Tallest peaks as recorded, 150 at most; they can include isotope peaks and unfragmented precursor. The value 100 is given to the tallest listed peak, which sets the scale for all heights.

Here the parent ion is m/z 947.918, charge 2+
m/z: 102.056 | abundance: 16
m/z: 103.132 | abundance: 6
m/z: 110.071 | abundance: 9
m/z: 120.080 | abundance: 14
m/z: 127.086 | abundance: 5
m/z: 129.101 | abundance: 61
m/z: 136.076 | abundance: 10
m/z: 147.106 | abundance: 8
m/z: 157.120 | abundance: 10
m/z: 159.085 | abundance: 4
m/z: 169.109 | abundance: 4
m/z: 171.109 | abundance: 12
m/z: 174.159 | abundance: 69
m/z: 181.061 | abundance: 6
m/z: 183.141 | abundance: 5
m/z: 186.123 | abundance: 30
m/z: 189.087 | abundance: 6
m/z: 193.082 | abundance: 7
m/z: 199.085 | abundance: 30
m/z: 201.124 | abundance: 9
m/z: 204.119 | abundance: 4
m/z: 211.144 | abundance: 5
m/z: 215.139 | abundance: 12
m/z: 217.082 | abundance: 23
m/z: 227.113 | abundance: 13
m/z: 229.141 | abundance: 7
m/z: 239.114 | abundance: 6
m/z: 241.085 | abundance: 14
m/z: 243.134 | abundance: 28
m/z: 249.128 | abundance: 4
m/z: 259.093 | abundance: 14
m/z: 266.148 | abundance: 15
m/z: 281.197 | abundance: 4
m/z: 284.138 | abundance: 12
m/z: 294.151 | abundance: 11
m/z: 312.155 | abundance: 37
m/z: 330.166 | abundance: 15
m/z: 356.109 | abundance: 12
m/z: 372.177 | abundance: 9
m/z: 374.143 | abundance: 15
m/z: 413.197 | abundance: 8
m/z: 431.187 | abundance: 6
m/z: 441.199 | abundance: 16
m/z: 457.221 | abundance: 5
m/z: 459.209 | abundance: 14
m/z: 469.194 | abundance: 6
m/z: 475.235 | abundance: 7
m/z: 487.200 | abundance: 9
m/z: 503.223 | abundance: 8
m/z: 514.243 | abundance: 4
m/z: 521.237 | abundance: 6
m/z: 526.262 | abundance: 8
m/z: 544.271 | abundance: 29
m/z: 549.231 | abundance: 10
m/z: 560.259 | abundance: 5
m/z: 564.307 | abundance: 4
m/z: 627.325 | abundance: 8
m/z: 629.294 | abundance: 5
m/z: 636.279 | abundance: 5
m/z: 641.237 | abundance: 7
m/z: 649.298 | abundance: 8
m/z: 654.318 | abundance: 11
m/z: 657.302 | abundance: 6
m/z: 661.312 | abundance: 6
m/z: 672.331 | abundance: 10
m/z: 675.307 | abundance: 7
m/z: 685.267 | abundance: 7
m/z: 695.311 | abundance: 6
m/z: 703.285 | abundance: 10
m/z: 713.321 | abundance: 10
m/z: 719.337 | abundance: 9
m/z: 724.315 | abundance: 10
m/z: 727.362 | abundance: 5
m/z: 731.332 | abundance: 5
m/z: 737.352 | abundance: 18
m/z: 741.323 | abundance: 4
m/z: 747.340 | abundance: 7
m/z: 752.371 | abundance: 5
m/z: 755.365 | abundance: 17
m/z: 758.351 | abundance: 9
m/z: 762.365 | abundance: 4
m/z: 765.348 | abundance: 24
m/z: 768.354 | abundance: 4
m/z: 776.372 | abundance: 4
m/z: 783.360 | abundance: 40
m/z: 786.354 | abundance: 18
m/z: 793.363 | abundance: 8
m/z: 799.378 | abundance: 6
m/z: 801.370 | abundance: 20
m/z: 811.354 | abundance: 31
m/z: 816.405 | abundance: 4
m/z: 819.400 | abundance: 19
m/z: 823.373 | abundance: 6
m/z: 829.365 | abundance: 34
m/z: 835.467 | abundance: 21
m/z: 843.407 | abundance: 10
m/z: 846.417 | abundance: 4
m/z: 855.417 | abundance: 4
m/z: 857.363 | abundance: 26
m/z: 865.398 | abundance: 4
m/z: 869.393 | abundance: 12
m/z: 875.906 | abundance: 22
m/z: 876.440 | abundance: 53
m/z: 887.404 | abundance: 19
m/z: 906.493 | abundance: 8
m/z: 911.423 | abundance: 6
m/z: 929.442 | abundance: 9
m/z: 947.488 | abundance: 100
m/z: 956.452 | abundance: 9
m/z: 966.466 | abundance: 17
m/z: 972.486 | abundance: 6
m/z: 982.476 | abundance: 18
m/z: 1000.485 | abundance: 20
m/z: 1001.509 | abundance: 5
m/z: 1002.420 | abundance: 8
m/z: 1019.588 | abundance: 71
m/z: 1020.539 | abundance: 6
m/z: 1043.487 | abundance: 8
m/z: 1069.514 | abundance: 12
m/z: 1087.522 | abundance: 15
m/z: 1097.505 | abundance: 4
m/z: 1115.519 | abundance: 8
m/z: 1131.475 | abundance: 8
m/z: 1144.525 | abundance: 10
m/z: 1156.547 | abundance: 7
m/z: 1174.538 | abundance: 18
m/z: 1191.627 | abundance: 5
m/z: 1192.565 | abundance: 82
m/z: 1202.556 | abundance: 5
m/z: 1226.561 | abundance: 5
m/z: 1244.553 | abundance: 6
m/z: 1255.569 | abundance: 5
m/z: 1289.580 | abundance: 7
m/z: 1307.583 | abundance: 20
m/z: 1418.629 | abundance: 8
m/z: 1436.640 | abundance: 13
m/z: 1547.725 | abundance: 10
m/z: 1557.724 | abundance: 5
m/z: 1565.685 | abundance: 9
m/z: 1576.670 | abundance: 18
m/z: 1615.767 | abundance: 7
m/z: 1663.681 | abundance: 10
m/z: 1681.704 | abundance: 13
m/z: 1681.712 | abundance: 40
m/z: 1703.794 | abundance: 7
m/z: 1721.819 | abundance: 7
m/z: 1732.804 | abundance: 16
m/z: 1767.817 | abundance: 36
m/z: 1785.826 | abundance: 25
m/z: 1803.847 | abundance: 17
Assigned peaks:
y10: 1192.57
b3-H2O: 312.16
y5: 544.27
b2: 217.08
y11: 1307.58
y7: 819.40
y10-H2O: 1174.54
internal-PEFFQH: 786.35
y8: 966.47
b4-H2O: 441.20
a1: 102.06
b3: 330.17
F immonium: 120.08
b4: 459.21
y12: 1436.64
y6-H2O: 654.32
y6: 672.33
b6: 703.29
internal-LEED: 487.20
H immonium: 110.07
internal-LEE: 372.18
y13: 1565.69
y5-H2O: 526.26
y12-H2O: 1418.63
internal-PEFFQ: 649.30
y11-H2O: 1289.58
b6-H2O: 685.27
y2: 193.08
a2: 189.09
internal-PEFF: 521.24
internal-FFQH: 560.26
internal-FQHT: 514.24
Candidates, best first: {"ESLEEDPEFFQHTLSS": 0.99}
Modifications: none | Calculated mass: 1893.8269 Da | Share of listed intensity explained: 23% | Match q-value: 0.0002 | Order not shown by the fragments: E1-S2, P7-E8, H12-L14

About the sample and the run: Digestion was done with trypsin.